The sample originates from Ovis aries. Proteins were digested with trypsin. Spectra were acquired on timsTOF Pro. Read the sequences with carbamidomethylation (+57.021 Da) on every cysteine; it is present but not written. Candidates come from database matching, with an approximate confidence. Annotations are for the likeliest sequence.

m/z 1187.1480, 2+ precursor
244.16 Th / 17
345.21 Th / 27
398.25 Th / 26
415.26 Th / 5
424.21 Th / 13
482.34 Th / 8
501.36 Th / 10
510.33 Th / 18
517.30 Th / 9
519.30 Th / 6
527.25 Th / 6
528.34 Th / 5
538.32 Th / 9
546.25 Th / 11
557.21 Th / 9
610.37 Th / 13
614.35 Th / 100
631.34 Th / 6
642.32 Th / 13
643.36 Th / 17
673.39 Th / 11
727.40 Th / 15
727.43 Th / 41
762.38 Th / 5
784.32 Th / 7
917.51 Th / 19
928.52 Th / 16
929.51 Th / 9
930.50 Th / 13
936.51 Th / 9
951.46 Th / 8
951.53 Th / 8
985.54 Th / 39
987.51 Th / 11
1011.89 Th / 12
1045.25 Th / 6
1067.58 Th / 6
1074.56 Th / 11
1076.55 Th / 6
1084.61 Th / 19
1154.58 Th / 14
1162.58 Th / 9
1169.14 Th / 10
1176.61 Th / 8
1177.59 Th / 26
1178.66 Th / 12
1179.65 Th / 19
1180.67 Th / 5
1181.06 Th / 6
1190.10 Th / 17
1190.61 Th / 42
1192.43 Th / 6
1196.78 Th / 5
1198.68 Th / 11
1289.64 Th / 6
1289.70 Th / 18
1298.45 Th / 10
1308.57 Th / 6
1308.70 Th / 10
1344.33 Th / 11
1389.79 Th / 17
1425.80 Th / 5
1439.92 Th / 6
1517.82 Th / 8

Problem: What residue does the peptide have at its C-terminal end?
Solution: Lysine, symbol K.

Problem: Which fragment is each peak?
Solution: 244.16 is y2, 345.21 is y3, 517.30 is y5, 614.35 is y6, 727.43 is y7, 928.52 is y9, 985.54 is y10, 1084.61 is y11, 415.26 is b4, 528.34 is b5, 643.36 is b6, 1176.61 is b10, 1289.70 is b11, 1067.58 is y11-NH3, 1180.67 is y12-NH3, 1308.70 is y13-H2O, 510.33 is b5-H2O

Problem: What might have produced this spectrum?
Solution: ILTSLDQYLELVGNSLPATTPK, high, 99%

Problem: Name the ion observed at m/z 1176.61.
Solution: Peak at m/z 1176.61, assigned b10: the first 10 residues (ILTSLDQYLE), charge 1+.

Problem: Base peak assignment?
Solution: The ion y6 gives the peak at m/z 614.35; it corresponds to the last 6 residues (PATTPK), charge 1+.

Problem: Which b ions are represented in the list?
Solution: b4, b5, b6, b10 and b11.

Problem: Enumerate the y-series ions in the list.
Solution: y2, y3, y5, y6, y7, y9, y10 and y11.